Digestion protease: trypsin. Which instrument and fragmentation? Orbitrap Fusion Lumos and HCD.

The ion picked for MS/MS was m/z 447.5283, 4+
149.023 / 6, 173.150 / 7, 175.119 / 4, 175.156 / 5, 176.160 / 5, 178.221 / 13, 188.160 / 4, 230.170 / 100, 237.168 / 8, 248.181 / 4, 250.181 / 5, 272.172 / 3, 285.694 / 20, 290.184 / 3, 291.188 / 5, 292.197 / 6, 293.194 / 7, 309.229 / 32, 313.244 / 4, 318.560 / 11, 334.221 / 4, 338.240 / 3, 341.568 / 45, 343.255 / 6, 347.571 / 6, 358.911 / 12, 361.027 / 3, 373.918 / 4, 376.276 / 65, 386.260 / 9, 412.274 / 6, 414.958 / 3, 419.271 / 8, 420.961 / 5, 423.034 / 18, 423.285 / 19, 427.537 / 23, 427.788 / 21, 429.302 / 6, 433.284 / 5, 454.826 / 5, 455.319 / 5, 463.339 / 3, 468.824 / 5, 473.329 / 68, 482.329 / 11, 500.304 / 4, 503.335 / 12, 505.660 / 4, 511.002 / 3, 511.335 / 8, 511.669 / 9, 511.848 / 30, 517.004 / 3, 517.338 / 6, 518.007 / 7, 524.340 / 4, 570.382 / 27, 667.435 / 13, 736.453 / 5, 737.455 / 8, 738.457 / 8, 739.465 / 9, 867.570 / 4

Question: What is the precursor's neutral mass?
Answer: 1786.084 Da [(m/z − 1.00728) × 4].

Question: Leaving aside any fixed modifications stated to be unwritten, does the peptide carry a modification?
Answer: Yes, it carries a TMT 6/10/11-plex tag on the N-terminus, a TMT 6/10/11-plex tag on K4, phosphorylation on S5 and a TMT 6/10/11-plex tag on K9.

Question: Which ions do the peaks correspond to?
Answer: 376.276 is y_1, 473.329 is y_2, 237.168 is y_2++, 570.382 is y_3, 285.694 is y_3++, 667.435 is y_4, 334.221 is y_4++, 343.255 is b_1, 250.181 is b_2++, 318.560 is b_4+++, 455.319 is y_2-H2O, 736.453 is y_5-H3PO4, 482.329 is b_2-NH3, 468.824 is b_4-NH3++, 511.848 is b_5-H3PO4++, 423.034 is prec-H3PO4++++, 230.170 is whole tag, 423.285 is prec-H3PO4++++ isotope

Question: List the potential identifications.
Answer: (+229.16)-LRPK(+229.16)S(+79.97)PPPK(+229.16) [99%]

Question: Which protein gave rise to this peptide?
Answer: N(6)-adenosine-methyltransferase non-catalytic subunit METTL14 (Mettl14, Q3UIK4), residues 395 to 403.

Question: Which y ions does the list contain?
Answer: y1, y2, y3 and y4.

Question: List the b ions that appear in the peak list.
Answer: b1, b2 and b4.

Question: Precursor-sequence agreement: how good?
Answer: The calculated value is m/z 447.5282, and the resulting error is +0.1 ppm.